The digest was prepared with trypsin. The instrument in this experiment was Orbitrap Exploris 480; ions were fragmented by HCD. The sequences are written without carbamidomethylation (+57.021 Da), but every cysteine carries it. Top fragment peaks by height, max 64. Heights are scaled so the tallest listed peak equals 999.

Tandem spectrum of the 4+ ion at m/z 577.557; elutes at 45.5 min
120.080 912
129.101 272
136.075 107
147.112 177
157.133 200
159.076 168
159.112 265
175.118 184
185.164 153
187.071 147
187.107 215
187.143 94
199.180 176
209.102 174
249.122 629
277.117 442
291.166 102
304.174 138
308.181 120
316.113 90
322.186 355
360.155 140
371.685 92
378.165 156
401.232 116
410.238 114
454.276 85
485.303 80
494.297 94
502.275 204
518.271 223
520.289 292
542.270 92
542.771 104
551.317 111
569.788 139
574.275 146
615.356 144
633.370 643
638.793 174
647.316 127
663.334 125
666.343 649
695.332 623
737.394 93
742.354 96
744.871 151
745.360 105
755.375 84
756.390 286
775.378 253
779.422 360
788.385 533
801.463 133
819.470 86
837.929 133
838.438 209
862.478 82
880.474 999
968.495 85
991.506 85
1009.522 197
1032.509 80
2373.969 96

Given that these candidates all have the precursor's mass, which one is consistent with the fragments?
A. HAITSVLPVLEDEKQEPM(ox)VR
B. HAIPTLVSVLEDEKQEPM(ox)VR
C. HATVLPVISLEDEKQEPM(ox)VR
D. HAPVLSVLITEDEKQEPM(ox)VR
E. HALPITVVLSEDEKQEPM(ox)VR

B

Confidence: 99%
Explained peaks: b6 at 633.370, y11^2+ at 695.332, y13^2+ at 788.385, b3 at 322.186, b5 at 520.289, y13-CH4SO^2+ at 756.390, y6 at 775.378, y4 at 518.271, b5-H2O at 502.275, y1 at 175.118, b2 at 209.102, y10^2+ at 638.793, y12^2+ at 744.871, y9^2+ at 574.275, b6-H2O at 615.356, b3-H2O at 304.174, b8-H2O at 801.463, y5 at 647.316, y11-CH4SO^2+ at 663.334, b6-H2O^2+ at 308.181, b4-H2O at 401.232, b8^2+ at 410.238, y9-CH4SO^2+ iso1 at 542.771, y9-CH4SO^2+ at 542.270, b8 at 819.470, y4-CH4SO at 454.276, y8 at 1032.509